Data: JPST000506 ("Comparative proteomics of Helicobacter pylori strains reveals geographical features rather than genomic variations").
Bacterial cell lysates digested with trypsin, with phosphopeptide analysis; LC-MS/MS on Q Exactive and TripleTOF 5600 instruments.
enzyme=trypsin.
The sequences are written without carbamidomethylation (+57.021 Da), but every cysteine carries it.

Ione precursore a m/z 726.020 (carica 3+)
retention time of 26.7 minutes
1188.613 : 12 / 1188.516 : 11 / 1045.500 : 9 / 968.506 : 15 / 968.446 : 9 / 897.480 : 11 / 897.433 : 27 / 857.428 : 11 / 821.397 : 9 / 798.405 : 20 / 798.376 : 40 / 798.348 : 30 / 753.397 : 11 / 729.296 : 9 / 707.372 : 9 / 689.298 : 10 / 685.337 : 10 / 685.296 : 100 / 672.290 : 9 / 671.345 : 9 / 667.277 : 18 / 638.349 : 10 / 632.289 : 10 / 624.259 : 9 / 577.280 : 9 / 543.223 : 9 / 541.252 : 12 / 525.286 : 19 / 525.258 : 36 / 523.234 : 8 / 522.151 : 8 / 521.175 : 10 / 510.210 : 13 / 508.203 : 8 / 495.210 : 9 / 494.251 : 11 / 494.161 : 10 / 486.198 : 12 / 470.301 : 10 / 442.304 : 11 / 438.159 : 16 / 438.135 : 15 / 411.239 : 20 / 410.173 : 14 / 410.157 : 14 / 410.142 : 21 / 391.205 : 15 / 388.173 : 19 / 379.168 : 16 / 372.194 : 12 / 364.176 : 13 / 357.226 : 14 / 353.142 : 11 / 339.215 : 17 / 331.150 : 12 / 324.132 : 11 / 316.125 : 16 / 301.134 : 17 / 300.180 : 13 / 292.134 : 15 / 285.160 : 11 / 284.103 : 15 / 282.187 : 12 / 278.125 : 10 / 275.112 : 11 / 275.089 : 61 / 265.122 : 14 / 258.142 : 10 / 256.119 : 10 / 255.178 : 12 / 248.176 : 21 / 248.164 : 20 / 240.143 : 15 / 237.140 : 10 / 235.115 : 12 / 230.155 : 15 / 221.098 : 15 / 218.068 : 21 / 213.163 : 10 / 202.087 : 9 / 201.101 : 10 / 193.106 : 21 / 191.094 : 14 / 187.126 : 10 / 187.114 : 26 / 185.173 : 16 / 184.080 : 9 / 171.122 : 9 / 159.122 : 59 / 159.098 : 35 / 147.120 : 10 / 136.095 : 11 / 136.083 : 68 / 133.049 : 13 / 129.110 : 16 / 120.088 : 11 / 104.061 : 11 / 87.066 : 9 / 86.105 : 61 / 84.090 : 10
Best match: SVLGLWNSMGYAVICGGYTK, 90%
Chemical formula: C98H150N24O28S2 | Calculated monoisotopic mass: 2175.0493 Da | Bond coverage: 8 of 19 | Neutral mass: 2175.038 Da | Residues whose order the peaks leave open: S1-L5, W6-S8, M9-G10, Y11-A12, G16-Y18, T19-K20
Peak annotations: 248.164 y2, 470.301 b5, 525.258 y5, 638.349 b6-H2O, 667.277 y6-H2O, 685.296 y6, 753.397 b7-NH3, 798.376 y7, 857.428 b8, 897.433 y8, 1045.500 b10